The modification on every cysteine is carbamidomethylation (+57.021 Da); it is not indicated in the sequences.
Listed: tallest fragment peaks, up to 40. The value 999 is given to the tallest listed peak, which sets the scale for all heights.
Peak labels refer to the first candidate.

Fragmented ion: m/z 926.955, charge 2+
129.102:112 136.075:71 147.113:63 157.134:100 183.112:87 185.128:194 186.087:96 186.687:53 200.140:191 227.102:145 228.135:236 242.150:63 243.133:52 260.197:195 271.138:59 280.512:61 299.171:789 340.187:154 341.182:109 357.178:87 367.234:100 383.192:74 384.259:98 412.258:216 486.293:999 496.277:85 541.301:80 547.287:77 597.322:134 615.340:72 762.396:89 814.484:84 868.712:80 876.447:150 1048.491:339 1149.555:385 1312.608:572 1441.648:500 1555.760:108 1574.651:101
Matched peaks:
y1 +K 147.113
y2 +I 260.197
y4 +PE 486.293
y5 +E 615.340
y6 +F 762.396
y7 +N 876.447
y9 +GD 1048.491
y10 +T 1149.555
y11 +Y 1312.608
y12 +E 1441.648
b2 +LA 185.128
b3 +N 299.171
b4 +I 412.258
b5 +E 541.301
y1-H2O 129.102
y5-H2O 597.322
a2 157.134
a4 384.259
int. AN 186.087
int. NI-CO 200.140
int. EP 227.102
int. NI 228.135
int. IE 243.133
int. PEI 340.187
int. NIE 357.178
immonium Y 136.075
Best hit: LANIEYTGDNFEPEIK
Confidence: 99%
Mods: none | Elemental formula: C83H125N19O29 | Theoretical neutral mass: 1851.8891 Da | Intensity explained: 84% | Cleavages seen: 12 of 15 | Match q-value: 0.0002 | From protein: Thiamine pyrophosphate enzyme, central domain protein (ANACAC_03486, B0MIN1) | Protein positions: 386-401 | Organism: Anaerostipes caccae | Precursor neutral mass: 1851.895 Da | Order not fixed by the main ion series: L1-A2, G8-D9, P13-E14

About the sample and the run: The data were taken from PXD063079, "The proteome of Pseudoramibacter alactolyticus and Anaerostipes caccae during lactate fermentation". The study covers Anaerostipes caccae and Pseudoramibacter alactolyticus. Sample conditions: material: cells; time: mid-exponential phase. The peptides result from digestion with trypsin. Instrument = Q Exactive; fragmentation = HCD.